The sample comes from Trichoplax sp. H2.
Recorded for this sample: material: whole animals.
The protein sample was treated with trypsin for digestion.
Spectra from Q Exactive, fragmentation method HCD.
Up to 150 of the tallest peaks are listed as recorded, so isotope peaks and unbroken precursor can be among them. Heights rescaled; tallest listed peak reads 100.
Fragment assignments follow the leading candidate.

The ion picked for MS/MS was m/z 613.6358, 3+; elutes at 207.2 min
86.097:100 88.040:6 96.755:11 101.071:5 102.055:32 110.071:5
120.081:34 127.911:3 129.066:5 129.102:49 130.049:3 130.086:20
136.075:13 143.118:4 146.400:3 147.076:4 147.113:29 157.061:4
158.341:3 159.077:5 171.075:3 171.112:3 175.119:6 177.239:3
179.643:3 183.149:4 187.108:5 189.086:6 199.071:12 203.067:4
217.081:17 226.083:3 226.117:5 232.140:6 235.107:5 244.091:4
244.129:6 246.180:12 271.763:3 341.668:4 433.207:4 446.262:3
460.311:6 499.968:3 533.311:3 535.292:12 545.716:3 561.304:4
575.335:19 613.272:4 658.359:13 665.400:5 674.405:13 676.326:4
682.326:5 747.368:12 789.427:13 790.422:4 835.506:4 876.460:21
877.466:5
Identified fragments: 147.11 y1 | 246.18 y2 | 460.31 y4 | 575.34 y5 | 674.41 y6 | 789.43 y7 | 876.46 y8 | 244.13 b2 | 561.30 b5 | 676.33 b6 | 747.37 b7 | 129.10 y1-H2O | 130.09 y1-NH3 | 226.12 b2-H2O | 88.04 a1 | 143.12 internal GI-CO | 159.08 internal AS | 171.11 internal GI | 189.09 internal SE-CO | 199.07 internal SE-H2O | 203.07 internal SD | 217.08 internal SE | 433.21 internal FGID | 86.10 L/I immonium | 102.06 E immonium | 120.08 F immonium | 877.47 y8 13C
Shortlist: {"DKFGIDASESDVDTIVK": "99%"}
Calculated monoisotopic mass: 1837.8945 Da; Error: -4.9 ppm; Matched intensity: 73%; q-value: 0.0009; From protein: Phosphotransferase (TRIADDRAFT_50939, B3S8Y6); Residues: 310-326; Neutral mass: 1837.886 Da; Order not fixed by the main ion series: D1-K2, F3-I5, S8-E9, T14-I15